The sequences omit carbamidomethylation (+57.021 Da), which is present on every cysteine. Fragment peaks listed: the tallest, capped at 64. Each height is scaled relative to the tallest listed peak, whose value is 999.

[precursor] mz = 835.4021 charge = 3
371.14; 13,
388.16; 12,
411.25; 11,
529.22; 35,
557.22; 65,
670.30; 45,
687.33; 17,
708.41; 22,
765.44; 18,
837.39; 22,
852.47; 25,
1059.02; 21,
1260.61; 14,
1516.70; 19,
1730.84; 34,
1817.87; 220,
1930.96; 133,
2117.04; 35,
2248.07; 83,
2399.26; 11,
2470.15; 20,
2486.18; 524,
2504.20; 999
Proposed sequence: QQMWISK(+86.04)QEYDESGPSIVHR (prob. 90%)
Theoretical neutral mass: 2503.1802 Da; Precursor mass error: +1.7 ppm; Observed mass: 2503.184 Da; Order not shown by the fragments: Q8-E12, P15-I17, V18-R20
Matched peaks: 2504.20 parent; 1817.87 y15; 1930.96 y16; 2248.07 y18; 557.22 b4-NH3; 670.30 b5-NH3; 2117.04 y17; 1730.84 y14; 852.47 y8; 708.41 y6; 1059.02 y17²⁺; 1516.70 y13; 765.44 y7; 687.33 b5; 371.14 b3-NH3; 388.16 b3; 411.25 y3

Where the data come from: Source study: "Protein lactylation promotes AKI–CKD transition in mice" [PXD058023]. Source species: Mus musculus. Conditions of this sample: material: kidney. The peptides come from proteins digested with trypsin. Instrument: timsTOF Pro. Multiply charged fragments may be listed at their singly charged m/z, since the data were charge-deconvoluted.